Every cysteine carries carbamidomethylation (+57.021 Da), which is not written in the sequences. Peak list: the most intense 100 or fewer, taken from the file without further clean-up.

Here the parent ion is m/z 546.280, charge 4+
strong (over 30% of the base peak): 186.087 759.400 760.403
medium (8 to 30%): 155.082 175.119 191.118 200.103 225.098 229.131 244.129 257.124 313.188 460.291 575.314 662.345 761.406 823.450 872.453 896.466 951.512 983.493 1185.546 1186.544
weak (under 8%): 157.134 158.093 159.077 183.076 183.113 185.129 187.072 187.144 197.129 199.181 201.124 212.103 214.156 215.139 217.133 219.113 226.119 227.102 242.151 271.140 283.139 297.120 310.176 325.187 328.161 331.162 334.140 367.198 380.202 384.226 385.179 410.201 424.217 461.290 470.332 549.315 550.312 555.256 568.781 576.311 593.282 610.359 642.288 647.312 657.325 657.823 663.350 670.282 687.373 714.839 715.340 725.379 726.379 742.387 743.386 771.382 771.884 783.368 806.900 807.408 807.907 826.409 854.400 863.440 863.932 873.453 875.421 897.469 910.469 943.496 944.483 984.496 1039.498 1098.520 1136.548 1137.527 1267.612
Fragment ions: 175.119 y(1), 460.291 y(4), 575.314 y(5), 662.345 y(6), 759.400 y(7), 380.202 y(7)²⁺, 896.466 y(8), 983.493 y(9), 1098.520 y(10), 1185.546 y(11), 593.282 y(11)²⁺, 657.325 y(12)²⁺, 714.839 y(13)²⁺, 771.382 y(14)²⁺, 806.900 y(15)²⁺, 863.440 y(16)²⁺, 186.087 b(3), 257.124 b(4), 328.161 b(5), 1267.612 b(14)-H2O, 158.093 a(3), 229.131 a(4), 157.134 internal-LA-CO, 159.077 internal-DA-CO, 185.129 internal-LA, 187.072 internal-DA, 187.144 internal-LT-CO, 197.129 internal-LT-H2O, 200.103 internal-AQ, 214.156 internal-QL-CO, 215.139 internal-LT, 225.098 internal-SH, 242.151 internal-QL, 244.129 internal-DK, 271.140 internal-AAQ, 313.188 internal-AQL, 331.162 internal-DKS, 384.226 internal-AAQL, 461.290 y(4) 13C, 657.823 y(12)²⁺ 13C, 663.350 y(6) 13C, 715.340 y(13)²⁺ 13C, 760.403 y(7) 13C, 761.406 y(7) 13C2, 771.884 y(14)²⁺ 13C, 807.408 y(15)²⁺ 13C, 807.907 y(15)²⁺ 13C2, 897.469 y(8) 13C, 984.496 y(9) 13C, 1186.544 y(11) 13C
Interpretation: AGGAAQLALDKSDSHPSDALTR as its M+1 isotope
Estimated confidence: 0.90
Modifications: none | Elemental formula: C90H149N29O34 | Share of listed intensity explained: 70% | Bond coverage: 17 of 21 | From protein: Very long-chain specific acyl-CoA dehydrogenase, mitochondrial (ACADVL, P49748) | Residues: 41-62 | Order not shown by the fragments: A1-G3, A19-T21

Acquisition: The sample was obtained from Homo sapiens. Fragmentation | HCD.